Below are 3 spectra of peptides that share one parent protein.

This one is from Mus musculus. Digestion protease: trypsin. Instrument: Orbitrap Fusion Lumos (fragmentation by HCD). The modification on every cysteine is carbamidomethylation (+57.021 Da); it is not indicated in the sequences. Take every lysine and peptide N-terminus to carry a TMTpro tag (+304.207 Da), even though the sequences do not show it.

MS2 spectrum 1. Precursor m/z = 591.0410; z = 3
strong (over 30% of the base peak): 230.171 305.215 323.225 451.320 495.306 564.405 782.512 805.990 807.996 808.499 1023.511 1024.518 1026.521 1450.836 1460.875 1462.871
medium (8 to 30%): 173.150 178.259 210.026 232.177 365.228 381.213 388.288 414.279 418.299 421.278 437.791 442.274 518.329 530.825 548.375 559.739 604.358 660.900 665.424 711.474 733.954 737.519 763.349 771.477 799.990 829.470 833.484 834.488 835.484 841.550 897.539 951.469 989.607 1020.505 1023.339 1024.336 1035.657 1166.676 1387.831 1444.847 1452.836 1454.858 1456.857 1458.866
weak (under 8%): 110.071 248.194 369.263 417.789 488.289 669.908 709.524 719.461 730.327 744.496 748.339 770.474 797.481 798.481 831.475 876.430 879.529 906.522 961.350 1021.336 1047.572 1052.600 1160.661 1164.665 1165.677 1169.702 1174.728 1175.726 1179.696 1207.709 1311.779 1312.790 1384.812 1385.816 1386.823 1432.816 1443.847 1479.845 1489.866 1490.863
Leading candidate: HKDAFLK - 0.99
Assignments: 451.320 [y1]; 495.306 [b3^2]; 305.215 [cleaved tag]; 782.512 [y4]; 564.405 [y2]; 442.274 [b1]; 604.358 [b5^2]; 897.539 [y5]; 530.825 [b4^2]; 711.474 [y3]; 660.900 [b6^2]; 414.279 [a1]; 665.424 [y6^2]; 989.607 [b3]; 437.791 [b2^2]; 1207.709 [b5]; 879.529 [y5-H2O]; 110.071 [immonium H]

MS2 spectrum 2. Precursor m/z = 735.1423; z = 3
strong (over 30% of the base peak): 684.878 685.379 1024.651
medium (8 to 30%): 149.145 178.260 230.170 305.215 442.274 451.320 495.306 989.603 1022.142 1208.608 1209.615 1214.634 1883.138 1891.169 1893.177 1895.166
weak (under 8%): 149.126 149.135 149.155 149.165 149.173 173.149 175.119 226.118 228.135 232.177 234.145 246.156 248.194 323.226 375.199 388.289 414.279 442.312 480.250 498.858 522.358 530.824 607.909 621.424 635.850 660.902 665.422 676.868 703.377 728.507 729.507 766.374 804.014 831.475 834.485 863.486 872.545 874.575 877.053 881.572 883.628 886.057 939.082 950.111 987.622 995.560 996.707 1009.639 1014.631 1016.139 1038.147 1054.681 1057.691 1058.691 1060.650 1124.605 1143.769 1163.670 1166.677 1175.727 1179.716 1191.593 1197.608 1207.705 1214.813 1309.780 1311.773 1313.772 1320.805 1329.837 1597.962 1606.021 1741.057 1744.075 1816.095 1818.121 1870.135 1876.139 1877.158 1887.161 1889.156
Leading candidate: HKDAFLKK - 0.99
Assignments: 451.320 [y1]; 305.215 [cleaved tag]; 989.603 [b3]; 442.274 [b1]; 495.306 [b3^2]; 1214.813 [y5]; 414.279 [a1]; 1207.705 [b5]; 877.053 [b7^2]; 883.628 [y2]; 607.909 [y5^2]; 1320.805 [b6]; 874.575 [b2]; 996.707 [y3]; 1060.650 [b4]; 881.572 [y7^2]; 1329.837 [y6]; 530.824 [b4^2]; 1143.769 [y4]; 498.858 [y3^2]; 442.312 [y2^2]; 1179.716 [a5]; 660.902 [b6^2]; 665.422 [y6^2]

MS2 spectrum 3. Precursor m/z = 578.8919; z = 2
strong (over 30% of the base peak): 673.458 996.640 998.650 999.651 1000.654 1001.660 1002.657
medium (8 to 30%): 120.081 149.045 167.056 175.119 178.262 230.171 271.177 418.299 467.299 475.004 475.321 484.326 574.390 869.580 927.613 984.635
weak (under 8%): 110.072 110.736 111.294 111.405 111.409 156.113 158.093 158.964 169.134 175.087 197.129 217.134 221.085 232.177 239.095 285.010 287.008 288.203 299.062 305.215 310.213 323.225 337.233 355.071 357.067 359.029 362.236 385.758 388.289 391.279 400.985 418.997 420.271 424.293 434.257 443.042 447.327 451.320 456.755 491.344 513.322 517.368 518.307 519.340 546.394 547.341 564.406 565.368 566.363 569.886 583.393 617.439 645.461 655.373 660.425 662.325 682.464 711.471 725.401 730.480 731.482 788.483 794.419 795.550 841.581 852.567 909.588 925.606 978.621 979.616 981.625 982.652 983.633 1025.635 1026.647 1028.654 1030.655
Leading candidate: GLVVPVIR - 0.99
Assignments: 673.458 [b4]; 175.119 [y1]; 574.390 [b3]; 467.299 [y4-NH3]; 484.326 [y4]; 869.580 [b6]; 271.177 [y2-NH3]; 475.321 [b2]; 362.236 [b1]; 682.464 [y6]; 305.215 [cleaved tag]; 583.393 [y5]; 795.550 [y7]; 158.093 [y1-NH3]; 310.213 [int. PVI]; 447.327 [a2]; 569.886 [precursor-H2O^2]; 566.363 [y5-NH3]; 645.461 [a4]; 546.394 [a3]; 841.581 [a6]; 288.203 [y2]

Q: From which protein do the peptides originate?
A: Dihydrolipoyllysine-residue succinyltransferase component of 2-oxoglutarate dehydrogenase complex, mitochondrial (Dlst, Q9D2G2).

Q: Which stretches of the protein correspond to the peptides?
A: HKDAFLK (267-273), HKDAFLKK (267-274), GLVVPVIR (327-334).

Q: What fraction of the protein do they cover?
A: 16 of 454 residues (4%).